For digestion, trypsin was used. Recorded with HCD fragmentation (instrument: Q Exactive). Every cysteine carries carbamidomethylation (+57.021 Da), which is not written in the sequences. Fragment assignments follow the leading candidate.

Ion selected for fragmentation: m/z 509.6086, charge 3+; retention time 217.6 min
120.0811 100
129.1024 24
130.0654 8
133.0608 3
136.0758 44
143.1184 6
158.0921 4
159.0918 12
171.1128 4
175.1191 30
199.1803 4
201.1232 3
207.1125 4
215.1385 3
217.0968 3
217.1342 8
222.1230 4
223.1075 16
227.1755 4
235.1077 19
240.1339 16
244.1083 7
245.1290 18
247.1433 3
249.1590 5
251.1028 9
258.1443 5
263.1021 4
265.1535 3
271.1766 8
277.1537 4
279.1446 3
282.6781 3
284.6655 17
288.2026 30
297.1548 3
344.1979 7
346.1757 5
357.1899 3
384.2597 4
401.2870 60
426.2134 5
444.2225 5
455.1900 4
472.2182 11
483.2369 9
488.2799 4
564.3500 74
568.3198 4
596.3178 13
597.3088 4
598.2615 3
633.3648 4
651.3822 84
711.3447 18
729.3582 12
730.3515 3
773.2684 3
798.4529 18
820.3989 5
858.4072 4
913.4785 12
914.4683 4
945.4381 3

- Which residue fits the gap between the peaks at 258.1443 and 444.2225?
  Taking the difference yields 186.0782, in agreement with tryptophan (W), residue mass 186.0793.

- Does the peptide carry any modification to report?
  No, there is none to report.

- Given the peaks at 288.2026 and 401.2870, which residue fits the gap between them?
  The difference is 113.0844, which corresponds to leucine or isoleucine (L/I), residue mass 113.0841.

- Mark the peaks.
  175.12 (y(1) +R), 288.20 (y(2) +L), 401.29 (y(3) +L), 564.35 (y(4) +Y), 282.68 (y(4)²⁺), 651.38 (y(5) +S), 798.45 (y(6) +F), 913.48 (y(7) +D), 258.14 (b(2) +EK), 444.22 (b(3) +W), 729.36 (b(6) +GID), 158.09 (y(1)-NH3), 271.18 (y(2)-NH3), 384.26 (y(3)-NH3), 240.13 (b(2)-H2O), 426.21 (b(3)-H2O), 483.24 (b(4)-H2O), 596.32 (b(5)-H2O), 597.31 (b(5)-NH3), 711.34 (b(6)-H2O), 858.41 (b(7)-H2O), 945.44 (b(8)-H2O), 143.12 (int. GI-CO), 171.11 (int. GI), 199.18 (int. LL-CO), 207.11 (int. FS-CO), 217.10 (int. FS-H2O), 223.11 (int. SY-CO), 227.18 (int. LL), 235.11 (int. FS), 244.11 (int. WG), 249.16 (int. YL-CO), 251.10 (int. SY), 263.10 (int. DF), 277.15 (int. YL), 357.19 (int. WGI), 472.22 (int. WGID), 120.08 (F immonium), 136.08 (Y immonium), 159.09 (W immonium)

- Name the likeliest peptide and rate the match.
  EKWGIDFSYLLR
Probability correct: 0.99

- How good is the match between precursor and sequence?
  Error in ppm: +7.2 (calculated m/z 509.6049).

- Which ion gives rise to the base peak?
  Peak at m/z 120.0811, assigned F immonium: the immonium ion of phenylalanine.

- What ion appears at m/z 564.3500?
  The ion y(4) gives the peak at m/z 564.3500; it corresponds to the last 4 residues (YLLR), charge 1+.

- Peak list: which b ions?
  b2, b3 and b6.